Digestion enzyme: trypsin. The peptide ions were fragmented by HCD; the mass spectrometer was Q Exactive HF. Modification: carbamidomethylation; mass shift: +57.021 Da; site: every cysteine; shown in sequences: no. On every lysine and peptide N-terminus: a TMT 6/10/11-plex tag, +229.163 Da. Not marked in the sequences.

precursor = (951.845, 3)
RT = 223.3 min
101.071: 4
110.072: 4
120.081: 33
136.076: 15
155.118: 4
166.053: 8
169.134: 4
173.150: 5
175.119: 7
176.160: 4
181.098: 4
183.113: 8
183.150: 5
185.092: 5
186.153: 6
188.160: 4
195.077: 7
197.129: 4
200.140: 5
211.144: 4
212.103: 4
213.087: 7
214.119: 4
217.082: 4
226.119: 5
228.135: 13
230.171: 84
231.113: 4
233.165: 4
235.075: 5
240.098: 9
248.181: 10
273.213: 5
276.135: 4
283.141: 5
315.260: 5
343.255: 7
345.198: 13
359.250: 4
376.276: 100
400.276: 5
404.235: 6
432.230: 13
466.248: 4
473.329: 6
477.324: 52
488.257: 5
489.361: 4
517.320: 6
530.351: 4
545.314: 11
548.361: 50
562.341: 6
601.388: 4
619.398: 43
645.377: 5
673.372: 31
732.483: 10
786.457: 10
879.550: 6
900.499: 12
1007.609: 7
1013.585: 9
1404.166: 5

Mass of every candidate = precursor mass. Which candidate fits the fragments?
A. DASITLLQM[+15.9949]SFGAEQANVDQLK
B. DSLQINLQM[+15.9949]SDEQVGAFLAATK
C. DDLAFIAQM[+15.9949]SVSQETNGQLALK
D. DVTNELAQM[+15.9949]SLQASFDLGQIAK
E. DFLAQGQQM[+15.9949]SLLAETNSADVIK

DSLQINLQM[+15.9949]SDEQVGAFLAATK, option B. How many b and y ions match? 3 for A, 14 for B, 3 for C, 3 for D and 3 for E.

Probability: 99%
Marked peaks:
imm. Q: 101.071
imm. F: 120.081
IN-CO internal: 200.140
IN internal: 228.135
whole tag: 230.171
M[+15.9949]S internal: 235.075
GAF internal: 276.135
b1: 345.198
y1-NH3: 359.250
y1: 376.276
a2: 404.235
b2: 432.230
y2: 477.324
a3: 517.320
y3-H2O: 530.351
b3: 545.314
y3: 548.361
y4-H2O: 601.388
y4: 619.398
a4: 645.377
b4: 673.372
y5: 732.483
b5: 786.457
y6: 879.550
b6: 900.499
y8: 1007.609
b7: 1013.585